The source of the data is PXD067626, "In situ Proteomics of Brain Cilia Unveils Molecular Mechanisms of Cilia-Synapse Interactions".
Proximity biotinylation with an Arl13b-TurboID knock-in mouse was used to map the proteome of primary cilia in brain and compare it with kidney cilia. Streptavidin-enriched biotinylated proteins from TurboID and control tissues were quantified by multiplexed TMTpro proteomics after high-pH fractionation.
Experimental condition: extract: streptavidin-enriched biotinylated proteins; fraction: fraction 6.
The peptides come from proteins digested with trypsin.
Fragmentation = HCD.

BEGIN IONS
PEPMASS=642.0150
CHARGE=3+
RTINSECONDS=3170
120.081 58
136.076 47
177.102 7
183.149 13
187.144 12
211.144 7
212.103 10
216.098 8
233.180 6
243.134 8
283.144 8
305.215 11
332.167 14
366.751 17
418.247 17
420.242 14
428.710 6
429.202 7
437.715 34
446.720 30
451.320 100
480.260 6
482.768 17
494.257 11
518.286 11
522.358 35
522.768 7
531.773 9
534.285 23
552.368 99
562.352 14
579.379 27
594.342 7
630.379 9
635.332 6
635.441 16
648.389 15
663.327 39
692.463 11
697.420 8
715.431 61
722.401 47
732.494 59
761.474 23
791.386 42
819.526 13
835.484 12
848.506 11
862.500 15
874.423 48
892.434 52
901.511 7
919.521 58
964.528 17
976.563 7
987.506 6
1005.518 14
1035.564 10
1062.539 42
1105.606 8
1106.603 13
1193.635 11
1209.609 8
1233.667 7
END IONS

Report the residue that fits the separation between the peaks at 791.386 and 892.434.
The interval measures 101.048 and matches threonine (T), residue mass 101.048.

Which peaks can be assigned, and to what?
451.320 → y1 +K(+304.21)
552.368 → y2 +T
715.431 → y3 +Y
862.500 → y4 +F
919.521 → y5 +G
420.242 → b1 +(+304.21)-D
534.285 → b2 +N
663.327 → b3 +E
791.386 → b4 +Q
892.434 → b5 +T
1005.518 → b6 +I
1062.539 → b7 +G
1209.609 → b8 +F
697.420 → y3-H2O
901.511 → y5-H2O
874.423 → b5-H2O
987.506 → b6-H2O
635.332 → a3
120.081 → imm. F
136.076 → imm. Y
305.215 → tag ion

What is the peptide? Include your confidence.
(+304.21)-DNEQTIGFYTK(+304.21)
Match probability: 99%

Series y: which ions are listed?
y1, y2, y3, y4 and y5.

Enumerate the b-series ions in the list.
b1, b2, b3, b4, b5, b6, b7 and b8.

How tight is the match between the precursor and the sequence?
The mass error is -0.2 ppm, as the calculated m/z is 642.0151.